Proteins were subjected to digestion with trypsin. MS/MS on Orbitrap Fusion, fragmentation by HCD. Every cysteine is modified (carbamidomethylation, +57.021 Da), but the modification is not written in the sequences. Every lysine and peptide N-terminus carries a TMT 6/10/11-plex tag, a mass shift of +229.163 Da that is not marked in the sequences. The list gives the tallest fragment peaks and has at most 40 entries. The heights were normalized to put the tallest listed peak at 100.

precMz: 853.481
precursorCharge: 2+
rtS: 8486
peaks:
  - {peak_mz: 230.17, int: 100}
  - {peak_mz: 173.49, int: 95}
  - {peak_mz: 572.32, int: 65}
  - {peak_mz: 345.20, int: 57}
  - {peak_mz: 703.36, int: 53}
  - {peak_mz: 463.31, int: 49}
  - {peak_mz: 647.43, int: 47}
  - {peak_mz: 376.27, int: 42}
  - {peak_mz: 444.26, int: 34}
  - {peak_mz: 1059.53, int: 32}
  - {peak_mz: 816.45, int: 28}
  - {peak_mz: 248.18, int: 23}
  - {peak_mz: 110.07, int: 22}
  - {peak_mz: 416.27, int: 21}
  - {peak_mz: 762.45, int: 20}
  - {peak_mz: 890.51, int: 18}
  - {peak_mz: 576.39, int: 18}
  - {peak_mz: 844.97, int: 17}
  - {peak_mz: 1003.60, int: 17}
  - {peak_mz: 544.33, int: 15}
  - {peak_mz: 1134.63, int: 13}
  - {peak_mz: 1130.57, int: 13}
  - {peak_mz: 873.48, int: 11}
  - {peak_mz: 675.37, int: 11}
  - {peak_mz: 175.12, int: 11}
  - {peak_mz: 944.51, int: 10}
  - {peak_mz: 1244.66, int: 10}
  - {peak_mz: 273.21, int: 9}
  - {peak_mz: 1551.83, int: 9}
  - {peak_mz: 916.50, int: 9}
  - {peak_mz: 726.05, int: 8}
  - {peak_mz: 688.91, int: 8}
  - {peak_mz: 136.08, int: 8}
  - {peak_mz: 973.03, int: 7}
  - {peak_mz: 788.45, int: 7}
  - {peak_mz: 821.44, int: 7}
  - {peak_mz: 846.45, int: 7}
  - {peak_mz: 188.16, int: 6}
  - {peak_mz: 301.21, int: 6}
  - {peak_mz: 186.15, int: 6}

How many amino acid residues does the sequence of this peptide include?
11 residues long.

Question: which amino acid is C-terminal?
Lysine, i.e. K.

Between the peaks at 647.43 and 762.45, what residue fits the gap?
Between the peaks lies a gap of 115.02, matching aspartate (D), for which the residue mass is 115.03.

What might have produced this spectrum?
DVQMLQDAISK
How sure: 99%

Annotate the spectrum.
376.27,y1 +K
463.31,y2 +S
576.39,y3 +I
647.43,y4 +A
762.45,y5 +D
890.51,y6 +Q
1003.60,y7 +L
1134.63,y8 +M
345.20,b1 +D
444.26,b2 +V
572.32,b3 +Q
703.36,b4 +M
816.45,b5 +L
944.51,b6 +Q
1059.53,b7 +D
1130.57,b8 +A
873.48,y6-NH3
416.27,a2
544.33,a3
675.37,a4
788.45,a5
844.97,prec-NH3^2
230.17,tag ion

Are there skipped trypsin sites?
Missed cleavages: none.

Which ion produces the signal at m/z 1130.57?
m/z 1130.57 is assigned as b8, that is, the first 8 residues (DVQMLQDA), charge 1+.

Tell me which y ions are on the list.
y1, y2, y3, y4, y5, y6, y7 and y8.